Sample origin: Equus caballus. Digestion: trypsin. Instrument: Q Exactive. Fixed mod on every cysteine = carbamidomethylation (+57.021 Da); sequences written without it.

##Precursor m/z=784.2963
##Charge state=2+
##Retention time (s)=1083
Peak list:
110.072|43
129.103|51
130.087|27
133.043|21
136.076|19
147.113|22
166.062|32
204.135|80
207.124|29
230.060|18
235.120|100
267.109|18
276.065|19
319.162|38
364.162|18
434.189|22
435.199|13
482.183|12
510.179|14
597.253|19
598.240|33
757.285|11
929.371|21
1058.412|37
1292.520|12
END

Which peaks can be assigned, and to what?
147.113 y1 +K, 204.135 y2 +G, 319.162 y3 +D, 434.189 y4 +D, 597.253 y5 +Y, 757.285 y6 +C, 929.371 y8 +AT, 1058.412 y9 +E, 598.240 y10++ +H, 1292.520 y11 +P, 276.065 b2 +CD, 510.179 b4 +PH, 129.103 y1-H2O, 130.087 y1-NH3, 133.043 a1, 482.183 a4, 207.124 internal PH-CO, 235.120 internal PH, 267.109 internal HE, 364.162 internal PHE, 435.199 internal PHEA, 110.072 immonium H, 136.076 immonium Y

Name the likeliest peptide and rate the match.
CDPHEATCYDDGK
P(correct): 99%